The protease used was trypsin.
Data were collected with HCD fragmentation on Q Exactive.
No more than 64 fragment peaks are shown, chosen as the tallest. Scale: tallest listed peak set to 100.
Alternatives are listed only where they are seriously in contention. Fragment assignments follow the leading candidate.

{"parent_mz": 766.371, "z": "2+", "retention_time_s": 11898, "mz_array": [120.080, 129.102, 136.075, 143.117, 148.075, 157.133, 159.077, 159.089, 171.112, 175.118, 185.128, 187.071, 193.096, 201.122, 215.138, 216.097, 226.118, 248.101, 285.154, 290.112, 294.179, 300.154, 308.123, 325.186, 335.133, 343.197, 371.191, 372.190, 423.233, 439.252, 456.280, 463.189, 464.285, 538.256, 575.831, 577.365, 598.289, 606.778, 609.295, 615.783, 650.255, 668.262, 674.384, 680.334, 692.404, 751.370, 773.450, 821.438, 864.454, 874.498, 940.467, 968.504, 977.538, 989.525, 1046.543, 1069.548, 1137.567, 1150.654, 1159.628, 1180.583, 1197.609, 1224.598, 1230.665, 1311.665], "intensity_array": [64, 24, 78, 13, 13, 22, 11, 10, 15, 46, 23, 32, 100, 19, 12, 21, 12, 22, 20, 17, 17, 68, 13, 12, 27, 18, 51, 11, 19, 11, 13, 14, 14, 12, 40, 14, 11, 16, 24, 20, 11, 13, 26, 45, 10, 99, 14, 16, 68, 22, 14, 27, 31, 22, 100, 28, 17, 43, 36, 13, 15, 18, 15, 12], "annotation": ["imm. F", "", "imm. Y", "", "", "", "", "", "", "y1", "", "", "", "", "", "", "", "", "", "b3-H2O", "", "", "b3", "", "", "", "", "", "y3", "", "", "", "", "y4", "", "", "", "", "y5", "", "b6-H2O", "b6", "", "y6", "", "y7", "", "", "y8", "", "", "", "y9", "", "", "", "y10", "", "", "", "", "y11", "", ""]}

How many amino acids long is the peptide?
It has 14 residues.

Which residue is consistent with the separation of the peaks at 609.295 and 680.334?
gap=71.039; residue=alanine (A); residue mass=71.037

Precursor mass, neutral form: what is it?
Subtract 1.00728 from the m/z and multiply the result by 2: 1530.727 Da.

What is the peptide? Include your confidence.
SGYSC(cam)LIAAADTFR
Posterior probability: 0.90

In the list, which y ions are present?
y1, y3, y4, y5, y6, y7, y8, y9, y10 and y11.

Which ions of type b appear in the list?
b3 and b6.

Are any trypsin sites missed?
None present.

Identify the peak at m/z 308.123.
m/z 308.123: b3, the first 3 residues (SGY), charge 1+.